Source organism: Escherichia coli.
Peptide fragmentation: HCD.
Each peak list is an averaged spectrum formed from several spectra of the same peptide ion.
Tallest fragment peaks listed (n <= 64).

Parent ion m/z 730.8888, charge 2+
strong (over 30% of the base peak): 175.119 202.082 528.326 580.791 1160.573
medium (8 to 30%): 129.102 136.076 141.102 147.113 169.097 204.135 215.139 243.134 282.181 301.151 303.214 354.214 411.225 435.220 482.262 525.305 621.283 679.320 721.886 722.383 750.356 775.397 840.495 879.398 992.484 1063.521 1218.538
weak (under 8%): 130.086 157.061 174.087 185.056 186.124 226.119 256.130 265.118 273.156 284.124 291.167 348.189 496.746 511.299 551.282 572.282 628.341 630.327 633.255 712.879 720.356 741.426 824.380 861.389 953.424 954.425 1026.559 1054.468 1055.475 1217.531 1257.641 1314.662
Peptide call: RGETLAIVGESGSGK, moderate or RGETIALVGESGSGK, very weak
Mass alone cannot separate the I and L versions.
Interpreted peaks (first sequence): 147.113 = y1, 204.135 = y2, 291.167 = y3, 348.189 = y4, 435.220 = y5, 621.283 = y7, 720.356 = y8, 628.341 = b6, 741.426 = b7, 840.495 = b8, 1026.559 = b10, 1257.641 = b13, 1314.662 = b14, 129.102 = y1-H2O, 130.086 = y1-NH3, 186.124 = y2-H2O, 273.156 = y3-H2O, 721.886 = precursor-H2O++, 722.383 = precursor-NH3++